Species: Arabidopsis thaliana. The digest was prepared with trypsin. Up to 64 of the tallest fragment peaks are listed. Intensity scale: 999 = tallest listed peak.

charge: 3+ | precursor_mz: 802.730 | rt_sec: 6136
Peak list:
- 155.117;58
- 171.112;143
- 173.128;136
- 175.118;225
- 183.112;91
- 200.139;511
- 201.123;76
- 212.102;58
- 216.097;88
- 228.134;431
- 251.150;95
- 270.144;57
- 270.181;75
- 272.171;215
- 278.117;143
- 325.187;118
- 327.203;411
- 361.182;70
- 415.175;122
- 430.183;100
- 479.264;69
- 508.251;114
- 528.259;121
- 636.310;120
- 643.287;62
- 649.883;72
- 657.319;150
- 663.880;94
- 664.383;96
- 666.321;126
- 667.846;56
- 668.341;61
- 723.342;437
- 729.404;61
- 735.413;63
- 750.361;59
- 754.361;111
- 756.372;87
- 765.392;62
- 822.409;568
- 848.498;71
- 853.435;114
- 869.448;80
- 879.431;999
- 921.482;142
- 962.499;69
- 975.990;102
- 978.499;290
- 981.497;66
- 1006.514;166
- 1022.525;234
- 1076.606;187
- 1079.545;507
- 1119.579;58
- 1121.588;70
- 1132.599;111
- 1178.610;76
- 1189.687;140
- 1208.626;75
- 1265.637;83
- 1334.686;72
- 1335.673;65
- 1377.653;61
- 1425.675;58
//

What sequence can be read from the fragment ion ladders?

The uncharged mass of the precursor at m/z 802.730 (3+) is 2405.168 Da.

Take water plus a proton (19.018) as the start and read the y series from the C-terminus:
y1 175.118: +156.100 = R
y2 361.182: +186.064 = E(+57.02)
y3 508.251: +147.069 = F
y4 636.310: +128.059 = Q
y5 723.342: +87.032 = S
y6 822.409: +99.067 = V
y7 879.431: +57.022 = G
y8 978.499: +99.068 = V
y9 1079.545: +101.046 = T
y10 1178.610: +99.065 = V
y11 1265.637: +87.027 = S
y12 1425.675: +160.038 = C(+57.02)
The last y ion falls 980.50 short of MH+, which corresponds to a gap (residues unknown)

With a proton (1.007) as the starting point, the b ladder from the N-terminus reads:
b2 228.134: +227.127 = a gap consistent with A + R, or L/I + N, or Q + V
b3 327.203: +99.069 = V
b? 657.319: +330.116 = a gap (residues unknown)
b? 853.435: +196.116 = a gap consistent with P + V
b? 981.497: +128.062 = Q

The steps fix [227.127]V[330.116][196.116]QC[Carbamidomethyl]SVTVGVSQFE[Carbamidomethyl]R, where a mass stands for residues that they leave open.

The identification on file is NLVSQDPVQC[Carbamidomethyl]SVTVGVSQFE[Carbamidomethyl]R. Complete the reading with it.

227.127 = NL (calculated 227.127)
330.116 = SQD (calculated 330.118)
196.116 = PV (calculated 196.121)
Calculated mass 2405.165 Da; observed 2405.168 Da.

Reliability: fairly high
Matched peaks:
int. VT-CO 173.128
y1 175.118
int. VT-H2O 183.112
a2 200.139
int. VT 201.123
int. SQ 216.097
b2 228.134
int. PVQ 325.187
b3 327.203
y2 361.182
y3 508.251
y4 636.310
b6 657.319
y5 723.342
y6 822.409
b8 853.435
y7 879.431
y8 978.499
b9 981.497
y9 1079.545
y10 1178.610
y11 1265.637
y12 1425.675